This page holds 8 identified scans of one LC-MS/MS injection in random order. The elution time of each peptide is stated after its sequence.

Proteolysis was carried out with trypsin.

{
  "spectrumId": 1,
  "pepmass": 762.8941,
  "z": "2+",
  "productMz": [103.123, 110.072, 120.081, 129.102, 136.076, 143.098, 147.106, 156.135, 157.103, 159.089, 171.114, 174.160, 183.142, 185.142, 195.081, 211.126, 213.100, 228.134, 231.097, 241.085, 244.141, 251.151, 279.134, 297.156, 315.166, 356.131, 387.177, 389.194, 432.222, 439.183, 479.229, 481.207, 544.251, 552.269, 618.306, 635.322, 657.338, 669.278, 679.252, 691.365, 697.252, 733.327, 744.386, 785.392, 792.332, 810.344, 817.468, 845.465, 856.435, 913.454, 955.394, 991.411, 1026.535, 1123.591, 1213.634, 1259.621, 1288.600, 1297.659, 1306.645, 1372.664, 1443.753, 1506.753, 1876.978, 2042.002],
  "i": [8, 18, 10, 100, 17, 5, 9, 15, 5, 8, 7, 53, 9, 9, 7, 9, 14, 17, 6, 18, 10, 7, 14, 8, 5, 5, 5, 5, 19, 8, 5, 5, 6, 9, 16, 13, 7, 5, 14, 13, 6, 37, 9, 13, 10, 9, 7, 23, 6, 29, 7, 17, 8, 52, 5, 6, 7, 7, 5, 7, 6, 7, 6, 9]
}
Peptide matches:
1. LNSSPLGAGALAGHPY (0.99)
Interpreted peaks: y2 at 279.13 | y5 at 544.25 | y6 at 657.34 | y8 at 785.39 | y9 at 856.44 | y10 at 913.45 | y11 at 1026.54 | y12 at 1123.59 | y14 at 1297.66 | b2 at 228.13 | b3 at 315.17 | b3-H2O at 297.16 | immonium H at 110.07 | immonium Y at 136.08
Retention time: 35.6 min

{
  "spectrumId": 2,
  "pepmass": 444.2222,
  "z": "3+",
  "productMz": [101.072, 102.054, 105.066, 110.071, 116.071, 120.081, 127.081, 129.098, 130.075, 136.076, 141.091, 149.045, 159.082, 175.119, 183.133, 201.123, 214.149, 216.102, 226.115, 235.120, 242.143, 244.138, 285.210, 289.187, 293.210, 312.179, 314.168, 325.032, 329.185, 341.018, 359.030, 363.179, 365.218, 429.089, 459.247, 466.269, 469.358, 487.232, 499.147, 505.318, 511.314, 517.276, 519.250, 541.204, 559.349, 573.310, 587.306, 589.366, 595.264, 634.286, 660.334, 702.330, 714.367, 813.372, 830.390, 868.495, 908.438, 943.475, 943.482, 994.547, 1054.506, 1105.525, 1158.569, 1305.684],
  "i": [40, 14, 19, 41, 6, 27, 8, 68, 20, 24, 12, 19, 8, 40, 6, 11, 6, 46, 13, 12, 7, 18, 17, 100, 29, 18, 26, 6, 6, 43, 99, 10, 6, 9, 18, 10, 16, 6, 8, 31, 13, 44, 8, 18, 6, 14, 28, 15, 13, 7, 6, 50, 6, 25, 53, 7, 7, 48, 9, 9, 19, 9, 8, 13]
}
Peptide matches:
1. TASQLQDQFHR (0.99)
Interpreted peaks: y1 at 175.12 | y2 at 312.18 | y3 at 459.25 | y4 at 587.31 | y5 at 702.33 | y6 at 830.39 | y7 at 943.48 | y9 at 1158.57 | y6-NH3 at 813.37 | y8-NH3 at 1054.51 | internal SQL at 329.19 | immonium Q at 101.07 | immonium H at 110.07 | immonium F at 120.08
Retention time: 7.5 min

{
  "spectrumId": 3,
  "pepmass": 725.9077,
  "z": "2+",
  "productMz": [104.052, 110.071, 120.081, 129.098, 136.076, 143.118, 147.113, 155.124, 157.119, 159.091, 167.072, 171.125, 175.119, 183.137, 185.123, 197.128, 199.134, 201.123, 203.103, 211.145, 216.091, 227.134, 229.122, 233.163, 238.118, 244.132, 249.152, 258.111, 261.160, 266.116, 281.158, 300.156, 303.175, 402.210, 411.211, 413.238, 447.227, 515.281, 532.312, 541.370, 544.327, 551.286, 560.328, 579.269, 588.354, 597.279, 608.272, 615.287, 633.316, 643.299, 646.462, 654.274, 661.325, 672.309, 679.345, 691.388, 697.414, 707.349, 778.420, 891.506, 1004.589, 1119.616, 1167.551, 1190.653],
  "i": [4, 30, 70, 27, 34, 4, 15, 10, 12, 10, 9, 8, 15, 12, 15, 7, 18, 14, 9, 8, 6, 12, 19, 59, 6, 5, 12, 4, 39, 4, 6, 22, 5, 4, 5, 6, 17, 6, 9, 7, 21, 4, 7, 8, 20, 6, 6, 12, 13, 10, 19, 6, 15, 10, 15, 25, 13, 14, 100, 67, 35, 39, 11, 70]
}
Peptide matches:
1. FLADLLSFGAIGAR (0.99)
Interpreted peaks: y1 at 175.12 | y3 at 303.18 | y7 at 691.39 | y8 at 778.42 | y9 at 891.51 | y10 at 1004.59 | y11 at 1119.62 | y12 at 1190.65 | b2 at 261.16 | b4 at 447.23 | a2 at 233.16 | internal LS at 201.12 | internal LAD at 300.16 | internal LADL at 413.24 | immonium F at 120.08
Retention time: 77.8 min

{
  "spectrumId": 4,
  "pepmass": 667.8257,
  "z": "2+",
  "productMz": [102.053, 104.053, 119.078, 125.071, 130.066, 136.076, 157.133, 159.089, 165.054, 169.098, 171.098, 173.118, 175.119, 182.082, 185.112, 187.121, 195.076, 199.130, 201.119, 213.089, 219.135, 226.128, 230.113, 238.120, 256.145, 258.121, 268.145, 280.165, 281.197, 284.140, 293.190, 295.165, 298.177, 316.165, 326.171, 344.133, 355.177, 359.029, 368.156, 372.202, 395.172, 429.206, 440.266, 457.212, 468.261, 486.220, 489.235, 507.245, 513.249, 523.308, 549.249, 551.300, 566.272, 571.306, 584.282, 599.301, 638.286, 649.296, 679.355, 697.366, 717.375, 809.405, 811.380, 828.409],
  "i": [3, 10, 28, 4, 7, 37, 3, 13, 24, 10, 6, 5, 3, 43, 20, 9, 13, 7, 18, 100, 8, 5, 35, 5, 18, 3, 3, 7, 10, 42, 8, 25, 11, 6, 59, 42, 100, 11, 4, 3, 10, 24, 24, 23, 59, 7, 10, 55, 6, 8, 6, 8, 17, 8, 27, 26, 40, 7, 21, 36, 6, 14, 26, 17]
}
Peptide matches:
1. TQPWAIMPDLY (0.99)
Interpreted peaks: y1 at 182.08 | y2 at 295.17 | y4 at 507.25 | y5 at 638.29 | b2 at 230.11 | b4 at 513.25 | b5 at 584.28 | b6 at 697.37 | b7 at 828.41 | y4-H2O at 489.24 | b2-NH3 at 213.09 | b5-H2O at 566.27 | b6-H2O at 679.36 | b7-NH3 at 811.38 | internal PW-CO at 256.15 | internal WA at 258.12 | internal PW at 284.14 | internal PDL at 326.17 | internal PWA at 355.18 | internal IMPD at 457.21 | internal PWAI at 468.26 | internal PWAIM at 599.30 | immonium M at 104.05 | immonium Y at 136.08 | immonium W at 159.09
Retention time: 78.5 min

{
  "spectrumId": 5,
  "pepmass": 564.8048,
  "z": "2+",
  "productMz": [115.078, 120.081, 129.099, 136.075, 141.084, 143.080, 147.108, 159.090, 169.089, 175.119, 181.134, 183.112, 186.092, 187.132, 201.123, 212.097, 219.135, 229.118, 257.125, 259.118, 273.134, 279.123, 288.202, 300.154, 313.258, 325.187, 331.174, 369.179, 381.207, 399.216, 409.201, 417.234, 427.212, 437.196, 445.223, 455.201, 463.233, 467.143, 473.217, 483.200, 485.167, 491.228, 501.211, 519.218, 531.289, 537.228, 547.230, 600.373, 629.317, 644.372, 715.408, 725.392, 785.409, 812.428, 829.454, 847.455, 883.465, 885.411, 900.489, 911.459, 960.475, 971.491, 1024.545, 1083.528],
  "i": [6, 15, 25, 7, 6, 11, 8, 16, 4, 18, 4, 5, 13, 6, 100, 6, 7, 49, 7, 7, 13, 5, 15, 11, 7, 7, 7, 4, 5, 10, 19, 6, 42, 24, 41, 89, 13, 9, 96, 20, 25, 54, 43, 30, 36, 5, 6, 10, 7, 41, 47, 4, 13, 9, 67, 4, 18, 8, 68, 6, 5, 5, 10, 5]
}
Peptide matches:
1. DLANAINEIR (0.99)
Interpreted peaks: y1 at 175.12 | y2 at 288.20 | y4 at 531.29 | y5 at 644.37 | y6 at 715.41 | y7 at 829.45 | y8 at 900.49 | b2 at 229.12 | b3 at 300.15 | y7-NH3 at 812.43 | y8-NH3 at 883.47 | a2 at 201.12 | internal ANA at 257.13
Retention time: 40.6 min

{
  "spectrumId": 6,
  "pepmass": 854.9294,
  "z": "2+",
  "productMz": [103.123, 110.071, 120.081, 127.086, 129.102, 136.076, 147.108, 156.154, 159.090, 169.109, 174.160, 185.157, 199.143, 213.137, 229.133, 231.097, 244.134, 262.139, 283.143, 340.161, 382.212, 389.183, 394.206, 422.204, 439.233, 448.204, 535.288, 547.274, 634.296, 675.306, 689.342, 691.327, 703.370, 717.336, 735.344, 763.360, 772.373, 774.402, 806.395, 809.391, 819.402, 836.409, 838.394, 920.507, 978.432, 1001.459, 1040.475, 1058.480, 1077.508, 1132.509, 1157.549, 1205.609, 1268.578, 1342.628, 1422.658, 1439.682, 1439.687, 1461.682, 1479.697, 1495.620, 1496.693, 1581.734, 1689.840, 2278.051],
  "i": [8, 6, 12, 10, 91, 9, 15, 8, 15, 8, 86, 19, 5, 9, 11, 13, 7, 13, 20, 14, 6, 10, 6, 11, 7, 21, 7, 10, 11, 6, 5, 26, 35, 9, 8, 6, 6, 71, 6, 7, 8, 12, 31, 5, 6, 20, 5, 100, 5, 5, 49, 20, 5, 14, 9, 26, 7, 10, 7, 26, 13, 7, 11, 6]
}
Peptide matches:
1. VLGPGQVGYFGSVGEDK (0.99)
Interpreted peaks: y2 at 262.14 | y4 at 448.20 | y5 at 547.27 | y7 at 691.33 | y8 at 838.39 | y9 at 1001.46 | y10 at 1058.48 | y11 at 1157.55 | y13 at 1342.63 | y14 at 1439.68 | y15 at 1496.69 | y1-H2O at 129.10 | y10-H2O at 1040.48 | y12-NH3 at 1268.58 | y14-NH3 at 1422.66 | b6-NH3 at 535.29 | internal PGQ at 283.14 | internal GPGQ at 340.16 | internal PGQVG at 439.23 | immonium F at 120.08 | immonium Y at 136.08
Retention time: 39.2 min

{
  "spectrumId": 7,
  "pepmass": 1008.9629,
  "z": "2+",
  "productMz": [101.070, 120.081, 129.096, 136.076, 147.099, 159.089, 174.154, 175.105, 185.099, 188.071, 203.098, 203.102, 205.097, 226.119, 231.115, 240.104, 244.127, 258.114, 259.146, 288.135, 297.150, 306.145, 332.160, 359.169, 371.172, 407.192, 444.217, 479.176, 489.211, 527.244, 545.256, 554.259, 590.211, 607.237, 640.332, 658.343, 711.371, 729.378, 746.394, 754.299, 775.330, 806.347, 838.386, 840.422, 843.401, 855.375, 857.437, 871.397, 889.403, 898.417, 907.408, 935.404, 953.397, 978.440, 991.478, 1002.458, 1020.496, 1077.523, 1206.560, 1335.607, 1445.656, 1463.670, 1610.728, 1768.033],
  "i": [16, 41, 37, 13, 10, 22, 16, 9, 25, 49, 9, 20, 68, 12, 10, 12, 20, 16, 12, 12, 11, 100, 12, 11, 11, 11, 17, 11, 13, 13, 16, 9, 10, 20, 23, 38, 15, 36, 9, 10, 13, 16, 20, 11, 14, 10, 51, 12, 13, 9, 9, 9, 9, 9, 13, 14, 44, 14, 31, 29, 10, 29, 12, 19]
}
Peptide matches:
1. DKAETLAQYGEEQFTTW (0.99)
Interpreted peaks: y1 at 205.10 | y2 at 306.15 | y3 at 407.19 | y4 at 554.26 | b2 at 244.13 | b5 at 545.26 | b6 at 658.34 | b7 at 729.38 | b8 at 857.44 | b9 at 1020.50 | b10 at 1077.52 | b11 at 1206.56 | b12 at 1335.61 | b13 at 1463.67 | b14 at 1610.73 | y2-H2O at 288.14 | b2-H2O at 226.12 | b5-H2O at 527.24 | b6-H2O at 640.33 | b7-H2O at 711.37 | b13-H2O at 1445.66 | internal TT at 203.10 | internal YGEE at 479.18 | immonium Q at 101.07 | immonium F at 120.08 | immonium Y at 136.08 | immonium W at 159.09
Retention time: 56.1 min

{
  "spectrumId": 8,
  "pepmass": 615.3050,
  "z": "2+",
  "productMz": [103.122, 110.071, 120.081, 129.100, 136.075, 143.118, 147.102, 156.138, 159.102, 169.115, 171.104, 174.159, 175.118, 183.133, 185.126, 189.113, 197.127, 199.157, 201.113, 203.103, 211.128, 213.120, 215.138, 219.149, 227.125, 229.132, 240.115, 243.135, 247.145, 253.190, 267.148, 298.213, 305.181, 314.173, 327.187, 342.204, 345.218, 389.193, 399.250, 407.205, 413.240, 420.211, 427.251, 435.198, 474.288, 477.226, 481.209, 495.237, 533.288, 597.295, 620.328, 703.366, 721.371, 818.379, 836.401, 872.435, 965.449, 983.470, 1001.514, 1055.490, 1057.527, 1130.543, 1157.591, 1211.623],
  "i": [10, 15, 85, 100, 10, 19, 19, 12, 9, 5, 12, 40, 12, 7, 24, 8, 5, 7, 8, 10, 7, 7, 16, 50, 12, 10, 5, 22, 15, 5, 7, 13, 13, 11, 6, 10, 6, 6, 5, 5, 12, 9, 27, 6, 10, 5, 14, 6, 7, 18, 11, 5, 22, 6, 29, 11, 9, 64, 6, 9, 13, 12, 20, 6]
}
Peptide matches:
1. VFFDTSIN[+0.9840]GTK (0.99)
Interpreted peaks: y3 at 305.18 | y4 at 420.21 | y5 at 533.29 | y5²⁺ at 267.15 | y6 at 620.33 | y7 at 721.37 | y8 at 836.40 | y9 at 983.47 | y10 at 1130.54 | b2 at 247.15 | y7-H2O at 703.37 | y8-H2O at 818.38 | y9-H2O at 965.45 | b2-H2O at 229.13 | a2 at 219.15 | immonium F at 120.08
Retention time: 37.2 min